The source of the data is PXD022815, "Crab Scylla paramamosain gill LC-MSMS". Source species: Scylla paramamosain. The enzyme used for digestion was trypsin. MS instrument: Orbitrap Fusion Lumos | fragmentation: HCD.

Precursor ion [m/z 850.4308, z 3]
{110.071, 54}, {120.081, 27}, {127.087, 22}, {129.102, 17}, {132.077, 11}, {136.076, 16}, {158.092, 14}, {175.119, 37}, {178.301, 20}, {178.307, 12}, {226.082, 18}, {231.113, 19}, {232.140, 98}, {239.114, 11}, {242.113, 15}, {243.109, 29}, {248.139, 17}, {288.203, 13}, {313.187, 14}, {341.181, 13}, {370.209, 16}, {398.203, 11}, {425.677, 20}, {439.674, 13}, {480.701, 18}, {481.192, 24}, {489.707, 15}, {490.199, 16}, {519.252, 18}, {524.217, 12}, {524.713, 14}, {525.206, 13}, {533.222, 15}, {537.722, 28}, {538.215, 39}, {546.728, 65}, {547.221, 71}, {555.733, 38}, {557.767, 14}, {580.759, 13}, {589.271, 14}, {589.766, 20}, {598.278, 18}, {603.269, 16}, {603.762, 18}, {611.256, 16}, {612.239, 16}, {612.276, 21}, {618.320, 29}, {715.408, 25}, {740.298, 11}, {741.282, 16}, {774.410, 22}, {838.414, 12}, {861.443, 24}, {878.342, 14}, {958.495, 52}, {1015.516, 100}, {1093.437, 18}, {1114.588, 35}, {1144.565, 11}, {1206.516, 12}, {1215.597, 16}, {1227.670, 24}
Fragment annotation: 110.071 (immonium H), 120.081 (immonium F), 158.092 (y1-NH3), 175.119 (y1), 232.140 (y2), 239.114 (internal TH), 242.113 (internal GPS), 248.139 (a2), 341.181 (internal VGPS), 439.674 (b7-NH3++), 489.707 (b8-H2O++), 490.199 (b8-NH3++), 519.252 (y5), 546.728 (b9-H2O++), 547.221 (b9-NH3++), 555.733 (b9++), 603.269 (b10-H2O++), 603.762 (b10-NH3++), 611.256 (b5-H2O), 612.239 (b5-NH3), 612.276 (b10++), 618.320 (y6), 740.298 (b6-H2O), 741.282 (b6-NH3), 774.410 (y8), 861.443 (y9), 878.342 (b7-NH3), 958.495 (y10), 1015.516 (y11), 1093.437 (b9-NH3), 1114.588 (y12), 1206.516 (b10-NH3), 1227.670 (y13)
Assignment: QFTHDEHTNIVLVGPSGVVTADGR
Match probability: 99%
Modified residues: none; Formula: C110H173N33O37; Calculated monoisotopic mass: 2548.2670 Da; Matched intensity: 64%; Bonds covered: 12 of 23; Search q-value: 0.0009; Stretches of unproven order: Q1-N9, G17-V18, T20-D22